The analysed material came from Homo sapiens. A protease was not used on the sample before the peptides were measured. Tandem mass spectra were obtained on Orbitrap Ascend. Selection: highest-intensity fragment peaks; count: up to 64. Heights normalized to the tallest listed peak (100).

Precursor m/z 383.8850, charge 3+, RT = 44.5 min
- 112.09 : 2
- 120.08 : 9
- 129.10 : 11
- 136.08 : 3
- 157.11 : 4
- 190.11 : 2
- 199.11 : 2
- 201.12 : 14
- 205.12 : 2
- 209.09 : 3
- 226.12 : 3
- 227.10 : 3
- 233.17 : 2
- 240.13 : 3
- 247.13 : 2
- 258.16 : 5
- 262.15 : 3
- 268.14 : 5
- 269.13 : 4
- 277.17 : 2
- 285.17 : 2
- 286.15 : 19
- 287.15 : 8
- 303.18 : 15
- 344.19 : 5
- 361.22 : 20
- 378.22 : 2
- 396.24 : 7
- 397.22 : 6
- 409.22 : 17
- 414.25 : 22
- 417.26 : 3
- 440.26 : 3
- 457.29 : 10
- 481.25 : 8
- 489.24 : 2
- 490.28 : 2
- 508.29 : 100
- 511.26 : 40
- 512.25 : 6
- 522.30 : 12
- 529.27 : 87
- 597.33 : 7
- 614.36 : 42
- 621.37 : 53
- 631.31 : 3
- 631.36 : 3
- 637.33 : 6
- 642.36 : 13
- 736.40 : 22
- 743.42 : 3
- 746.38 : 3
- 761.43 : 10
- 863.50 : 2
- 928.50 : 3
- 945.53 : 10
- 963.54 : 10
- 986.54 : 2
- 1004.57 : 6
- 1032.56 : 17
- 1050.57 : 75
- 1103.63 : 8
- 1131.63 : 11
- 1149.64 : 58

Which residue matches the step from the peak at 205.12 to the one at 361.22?
The residue mass of arginine (R) is 156.10, which matches the gap of 156.10.

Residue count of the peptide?
The peptide is 9 residues long.

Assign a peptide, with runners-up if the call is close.
REKDLFRSV [99%]

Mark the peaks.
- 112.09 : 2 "imm R-NH3"
- 120.08 : 9 "imm F"
- 129.10 : 11 "unassigned"
- 136.08 : 3 "unassigned"
- 157.11 : 4 "unassigned"
- 190.11 : 2 "unassigned"
- 199.11 : 2 "unassigned"
- 201.12 : 14 "unassigned"
- 205.12 : 2 "y2"
- 209.09 : 3 "unassigned"
- 226.12 : 3 "unassigned"
- 227.10 : 3 "unassigned"
- 233.17 : 2 "unassigned"
- 240.13 : 3 "unassigned"
- 247.13 : 2 "unassigned"
- 258.16 : 5 "a2"
- 262.15 : 3 "unassigned"
- 268.14 : 5 "b2-H2O"
- 269.13 : 4 "b2-NH3"
- 277.17 : 2 "unassigned"
- 285.17 : 2 "unassigned"
- 286.15 : 19 "b2"
- 287.15 : 8 "unassigned"
- 303.18 : 15 "unassigned"
- 344.19 : 5 "y3-NH3"
- 361.22 : 20 "y3"
- 378.22 : 2 "unassigned"
- 396.24 : 7 "b3-H2O"
- 397.22 : 6 "b3-NH3"
- 409.22 : 17 "unassigned"
- 414.25 : 22 "b3"
- 417.26 : 3 "int(LFR)"
- 440.26 : 3 "unassigned"
- 457.29 : 10 "unassigned"
- 481.25 : 8 "unassigned"
- 489.24 : 2 "unassigned"
- 490.28 : 2 "y4-H2O"
- 508.29 : 100 "y4"
- 511.26 : 40 "b4-H2O"
- 512.25 : 6 "b4-NH3"
- 522.30 : 12 "unassigned"
- 529.27 : 87 "b4"
- 597.33 : 7 "unassigned"
- 614.36 : 42 "unassigned"
- 621.37 : 53 "y5"
- 631.31 : 3 "unassigned"
- 631.36 : 3 "unassigned"
- 637.33 : 6 "unassigned"
- 642.36 : 13 "b5"
- 736.40 : 22 "y6"
- 743.42 : 3 "unassigned"
- 746.38 : 3 "unassigned"
- 761.43 : 10 "unassigned"
- 863.50 : 2 "unassigned"
- 928.50 : 3 "b7-NH3"
- 945.53 : 10 "b7"
- 963.54 : 10 "unassigned"
- 986.54 : 2 "unassigned"
- 1004.57 : 6 "a8"
- 1032.56 : 17 "b8"
- 1050.57 : 75 "unassigned"
- 1103.63 : 8 "unassigned"
- 1131.63 : 11 "unassigned"
- 1149.64 : 58 "precursor"

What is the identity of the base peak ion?
The ion y4 gives the peak at m/z 508.29; it corresponds to the last 4 residues (FRSV), charge 1+.

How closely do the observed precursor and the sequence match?
The calculated value is m/z 383.8840, and the resulting error is +2.6 ppm.

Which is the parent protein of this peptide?
Ribosome quality control complex subunit NEMF (NEMF, O60524), residues 1042 to 1050.